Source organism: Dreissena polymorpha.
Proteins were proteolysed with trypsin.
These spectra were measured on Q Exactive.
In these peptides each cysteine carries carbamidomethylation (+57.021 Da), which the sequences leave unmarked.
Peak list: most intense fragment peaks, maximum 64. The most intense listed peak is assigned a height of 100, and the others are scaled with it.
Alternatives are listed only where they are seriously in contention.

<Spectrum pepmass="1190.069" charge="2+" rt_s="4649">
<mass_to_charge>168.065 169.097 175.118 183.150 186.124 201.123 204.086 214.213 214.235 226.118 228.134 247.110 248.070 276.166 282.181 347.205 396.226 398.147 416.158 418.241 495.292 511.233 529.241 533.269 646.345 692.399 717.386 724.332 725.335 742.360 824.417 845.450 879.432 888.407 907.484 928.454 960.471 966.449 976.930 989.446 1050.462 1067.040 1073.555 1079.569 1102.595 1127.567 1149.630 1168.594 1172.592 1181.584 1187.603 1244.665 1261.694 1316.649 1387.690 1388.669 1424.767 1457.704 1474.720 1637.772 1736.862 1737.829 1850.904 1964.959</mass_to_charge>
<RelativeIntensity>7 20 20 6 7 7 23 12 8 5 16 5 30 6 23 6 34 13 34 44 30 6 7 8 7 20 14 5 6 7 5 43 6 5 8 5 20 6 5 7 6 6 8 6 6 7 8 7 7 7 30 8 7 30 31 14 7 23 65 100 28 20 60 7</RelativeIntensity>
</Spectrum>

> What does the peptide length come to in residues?
22 residues long.

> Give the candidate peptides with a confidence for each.
SCPAINVYSAENLDQALDAATR (firm, 99%)

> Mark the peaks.
- 169.097: internal PA
- 175.118: y1
- 228.134: internal IN
- 248.070: b2
- 276.166: y2
- 282.181: internal PAI
- 347.205: y3
- 396.226: internal PAIN
- 398.147: b4-H2O
- 416.158: b4
- 418.241: y4
- 495.292: internal PAINV
- 511.233: b5-H2O
- 529.241: b5
- 533.269: y5
- 646.345: y6
- 717.386: y7
- 724.332: b7-H2O
- 725.335: b7-NH3
- 742.360: b7
- 845.450: y8
- 888.407: b8-NH3
- 960.471: y9
- 1073.555: y10
- 1187.603: y11
- 1316.649: y12
- 1387.690: y13
- 1457.704: y14-NH3
- 1474.720: y14
- 1637.772: y15
- 1736.862: y16
- 1850.904: y17

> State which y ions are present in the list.
y1, y2, y3, y4, y5, y6, y7, y8, y9, y10, y11, y12, y13, y14, y15, y16 and y17.

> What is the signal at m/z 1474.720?
You are looking at y14 at m/z 1474.720, which corresponds to the last 14 residues (SAENLDQALDAATR), charge 1+.

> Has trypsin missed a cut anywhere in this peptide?
No missed cleavages.